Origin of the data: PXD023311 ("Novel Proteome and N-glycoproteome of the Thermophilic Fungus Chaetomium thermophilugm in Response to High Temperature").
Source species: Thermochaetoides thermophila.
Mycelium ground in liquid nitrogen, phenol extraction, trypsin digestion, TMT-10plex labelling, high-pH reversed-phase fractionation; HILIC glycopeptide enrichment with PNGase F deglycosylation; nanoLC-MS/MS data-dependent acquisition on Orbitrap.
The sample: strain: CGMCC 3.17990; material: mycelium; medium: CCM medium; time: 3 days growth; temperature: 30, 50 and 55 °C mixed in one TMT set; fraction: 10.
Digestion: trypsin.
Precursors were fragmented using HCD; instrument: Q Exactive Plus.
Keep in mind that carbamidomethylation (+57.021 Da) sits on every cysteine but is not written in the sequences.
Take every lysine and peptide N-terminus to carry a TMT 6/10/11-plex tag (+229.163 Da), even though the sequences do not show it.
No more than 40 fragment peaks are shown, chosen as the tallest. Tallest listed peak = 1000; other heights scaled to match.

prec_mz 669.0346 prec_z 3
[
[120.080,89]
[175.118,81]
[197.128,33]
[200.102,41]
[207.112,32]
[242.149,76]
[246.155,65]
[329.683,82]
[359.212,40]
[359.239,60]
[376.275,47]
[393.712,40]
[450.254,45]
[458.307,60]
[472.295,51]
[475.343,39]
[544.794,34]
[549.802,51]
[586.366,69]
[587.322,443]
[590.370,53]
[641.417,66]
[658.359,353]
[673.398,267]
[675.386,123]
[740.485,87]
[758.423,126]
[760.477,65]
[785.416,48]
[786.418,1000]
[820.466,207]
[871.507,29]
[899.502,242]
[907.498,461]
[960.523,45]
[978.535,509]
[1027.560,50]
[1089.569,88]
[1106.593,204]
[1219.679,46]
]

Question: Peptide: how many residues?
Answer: 16 amino acid residues.

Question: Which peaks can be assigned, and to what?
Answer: 120.080 -> immonium F; 175.118 -> y1; 200.102 -> internal AQ; 242.149 -> internal QL; 246.155 -> y2; 359.212 -> b1; 359.239 -> y3; 458.307 -> y4; 472.295 -> b2; 544.794 -> y10-H2O^2; 586.366 -> y5; 587.322 -> b3; 658.359 -> b4; 673.398 -> y6; 758.423 -> a5; 786.418 -> b5; 820.466 -> y7; 871.507 -> a6; 899.502 -> b6; 907.498 -> y8; 960.523 -> y9-H2O; 978.535 -> y9; 1027.560 -> b7; 1089.569 -> y10-NH3; 1106.593 -> y10; 1219.679 -> y11

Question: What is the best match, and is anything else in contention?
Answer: ELDAQLQASFSQVLAR
P(correct): 99%
Probably mixed in: AIVQVFEGTAGIDVK/3 at m/z 669.06, with 376.275 -> y1; 475.343 -> y2; 590.370 -> y3; 641.417 -> b4; 740.485 -> b5; 760.477 -> y5